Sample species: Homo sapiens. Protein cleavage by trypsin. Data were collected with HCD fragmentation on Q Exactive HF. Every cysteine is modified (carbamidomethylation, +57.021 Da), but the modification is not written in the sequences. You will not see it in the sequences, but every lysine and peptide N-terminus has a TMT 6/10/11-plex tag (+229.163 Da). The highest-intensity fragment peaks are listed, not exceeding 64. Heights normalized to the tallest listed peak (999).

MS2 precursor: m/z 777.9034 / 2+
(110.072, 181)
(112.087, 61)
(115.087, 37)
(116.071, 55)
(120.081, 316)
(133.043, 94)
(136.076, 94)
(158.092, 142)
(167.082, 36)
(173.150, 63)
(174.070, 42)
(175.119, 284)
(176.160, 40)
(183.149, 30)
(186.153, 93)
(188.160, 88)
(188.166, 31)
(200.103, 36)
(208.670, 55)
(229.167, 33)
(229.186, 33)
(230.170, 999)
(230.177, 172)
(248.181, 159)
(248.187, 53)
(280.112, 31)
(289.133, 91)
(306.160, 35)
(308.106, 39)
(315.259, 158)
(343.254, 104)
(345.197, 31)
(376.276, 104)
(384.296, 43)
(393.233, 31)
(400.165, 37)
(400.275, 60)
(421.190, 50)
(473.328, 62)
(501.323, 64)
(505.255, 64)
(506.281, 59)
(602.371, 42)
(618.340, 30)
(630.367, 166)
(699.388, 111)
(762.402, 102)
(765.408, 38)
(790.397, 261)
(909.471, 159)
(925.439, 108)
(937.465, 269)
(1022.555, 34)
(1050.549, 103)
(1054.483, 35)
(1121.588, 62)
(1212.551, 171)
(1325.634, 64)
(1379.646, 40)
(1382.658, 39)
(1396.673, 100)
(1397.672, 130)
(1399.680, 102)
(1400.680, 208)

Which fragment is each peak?
112.087	imm R-NH3
120.081	imm F
133.043	imm C(cam)
158.092	y_1-NH3
175.119	y_1
230.170	tag ion
289.133	y_2-NH3
306.160	y_2
315.259	a_1
343.254	b_1
400.275	b_2
421.190	internal CFL
473.328	a_3
501.323	b_3
505.255	y_4
602.371	a_4
618.340	y_5
630.367	b_4
762.402	a_5
765.408	y_6
790.397	b_5
909.471	a_6
925.439	y_7
937.465	b_6
1022.555	a_7
1050.549	b_7
1054.483	y_8
1121.588	b_8
1212.551	y_10

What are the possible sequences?
LGTECFLAQMR (almost certain)

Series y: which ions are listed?
y1, y2, y4, y5, y6, y7, y8 and y10.

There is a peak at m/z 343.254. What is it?
That's b_1 at m/z 343.254, in other words the first residue (L), charge 1+.

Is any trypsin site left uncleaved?
None were missed.

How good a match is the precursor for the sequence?
The m/z calculates to 777.9021, so the error is +1.6 ppm.